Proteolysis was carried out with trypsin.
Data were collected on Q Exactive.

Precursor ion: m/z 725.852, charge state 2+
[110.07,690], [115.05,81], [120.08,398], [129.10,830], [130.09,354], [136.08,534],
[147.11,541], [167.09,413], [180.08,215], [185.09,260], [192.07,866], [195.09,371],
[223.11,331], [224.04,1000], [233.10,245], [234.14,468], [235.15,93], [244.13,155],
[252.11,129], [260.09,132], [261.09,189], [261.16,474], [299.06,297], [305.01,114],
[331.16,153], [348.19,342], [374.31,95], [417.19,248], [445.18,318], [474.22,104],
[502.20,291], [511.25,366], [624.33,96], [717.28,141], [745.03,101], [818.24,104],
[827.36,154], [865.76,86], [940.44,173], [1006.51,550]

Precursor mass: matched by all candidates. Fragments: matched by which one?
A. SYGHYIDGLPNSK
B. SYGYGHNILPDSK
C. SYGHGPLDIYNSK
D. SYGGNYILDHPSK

The answer is SYGHGPLDIYNSK, option C. How many b and y ions match? 5 for A, 2 for B, 10 for C and 2 for D.

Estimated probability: 99%
Fragment annotation: 129.10 y1-H2O, 110.07 imm. H, 1006.51 y9, 147.11 y1, 136.08 imm. Y, 234.14 y2, 167.09 int GH-CO, 195.09 int GH, 511.25 y4, 130.09 y1-NH3, 348.19 y3, 223.11 a2, 445.18 b4, 502.20 b5, 417.19 a4, 233.10 b2-H2O, 940.44 b9, 827.36 b8, 331.16 y3-NH3, 252.11 int GHG, 624.33 y5